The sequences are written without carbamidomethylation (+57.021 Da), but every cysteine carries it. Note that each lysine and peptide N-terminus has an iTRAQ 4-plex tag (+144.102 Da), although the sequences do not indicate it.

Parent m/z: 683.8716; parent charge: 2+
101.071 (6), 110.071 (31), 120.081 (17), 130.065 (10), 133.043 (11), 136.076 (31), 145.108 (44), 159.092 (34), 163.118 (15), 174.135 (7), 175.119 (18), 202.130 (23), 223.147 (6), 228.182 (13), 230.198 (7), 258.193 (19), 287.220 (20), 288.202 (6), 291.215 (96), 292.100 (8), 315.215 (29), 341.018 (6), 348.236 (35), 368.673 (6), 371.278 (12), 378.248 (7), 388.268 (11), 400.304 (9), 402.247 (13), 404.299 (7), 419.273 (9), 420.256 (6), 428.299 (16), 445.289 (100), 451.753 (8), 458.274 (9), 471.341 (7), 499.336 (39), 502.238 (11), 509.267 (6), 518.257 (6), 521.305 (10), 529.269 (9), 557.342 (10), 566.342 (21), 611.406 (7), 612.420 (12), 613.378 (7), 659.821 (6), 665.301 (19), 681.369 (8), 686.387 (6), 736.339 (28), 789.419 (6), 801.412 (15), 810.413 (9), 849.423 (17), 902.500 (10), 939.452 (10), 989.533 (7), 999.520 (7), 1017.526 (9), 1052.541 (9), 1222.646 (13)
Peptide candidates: {"GLLEEDFQK": "90%"}
Formula: C56[13C]6H99N13[15N]2O19
Monoisotopic mass: 1365.7384 Da
Bond coverage: 8 of 8
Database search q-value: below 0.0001
Source protein: Serine hydroxymethyltransferase, cytosolic (Shmt1, P50431)
Position in protein: 406-414
Protein's organism: Mus musculus
Neutral mass: 1365.729 Da
Order taken from the database: none
Fragment assignments: y1+ (291.215), y2+ (419.273), y3+ (566.342), y4+ (681.369), y5+ (810.413), y6+ (939.452), y7+ (1052.541), b1+ (202.130), b2+ (315.215), b3+ (428.299), b4+ (557.342), b5+ (686.387), b6+ (801.412), y2-NH3+ (402.247), y7-NH3++ (518.257), a1+ (174.135), a2+ (287.220), a3+ (400.304), imm. Q (101.071), imm. F (120.081), intact tag (145.108)

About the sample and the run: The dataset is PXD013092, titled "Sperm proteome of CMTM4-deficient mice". The origin of the sample is Mus musculus. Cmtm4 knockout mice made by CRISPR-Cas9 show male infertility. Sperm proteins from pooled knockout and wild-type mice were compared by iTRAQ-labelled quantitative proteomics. The sample: material: sperm; itraq mix: Cmtm4 knockout and wild type. Enzyme: trypsin. The data come from Q Exactive.